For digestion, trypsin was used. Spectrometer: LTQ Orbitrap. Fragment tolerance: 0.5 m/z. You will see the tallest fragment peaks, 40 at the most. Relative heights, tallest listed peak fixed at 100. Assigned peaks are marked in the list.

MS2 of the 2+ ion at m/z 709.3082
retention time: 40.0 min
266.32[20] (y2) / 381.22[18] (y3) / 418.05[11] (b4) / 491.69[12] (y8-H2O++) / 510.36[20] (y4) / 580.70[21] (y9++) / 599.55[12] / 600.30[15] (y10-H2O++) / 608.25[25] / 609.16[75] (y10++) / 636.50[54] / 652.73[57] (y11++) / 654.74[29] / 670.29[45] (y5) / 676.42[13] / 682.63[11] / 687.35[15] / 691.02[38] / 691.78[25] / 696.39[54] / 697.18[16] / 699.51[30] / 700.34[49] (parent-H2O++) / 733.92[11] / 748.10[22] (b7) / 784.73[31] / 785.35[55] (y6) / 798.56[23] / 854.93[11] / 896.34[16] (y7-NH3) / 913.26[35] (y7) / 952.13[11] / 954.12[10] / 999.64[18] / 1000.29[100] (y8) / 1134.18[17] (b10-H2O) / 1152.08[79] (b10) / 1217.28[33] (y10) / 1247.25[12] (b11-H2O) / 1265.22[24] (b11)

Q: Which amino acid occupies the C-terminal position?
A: Lysine, written K.

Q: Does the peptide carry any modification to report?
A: Yes (carbamidomethylation on C4, carbamidomethylation on C8 and a heavy SILAC label on K12).

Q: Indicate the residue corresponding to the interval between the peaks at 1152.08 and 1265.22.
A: Between the peaks lies a gap of 113.14, matching leucine or isoleucine (L/I), for which the residue mass is 113.08.

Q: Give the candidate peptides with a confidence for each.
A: LSGC(+57.02)SQDC(+57.02)EDLK(+6.02)
Chance of being right: 99%

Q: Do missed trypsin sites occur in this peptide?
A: No, none.

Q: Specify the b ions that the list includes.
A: b4, b7, b10 and b11.

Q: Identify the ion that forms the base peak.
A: The ion observed at m/z 1000.29 is y8. It represents the last 8 residues (SQDCEDLK), charge 1+.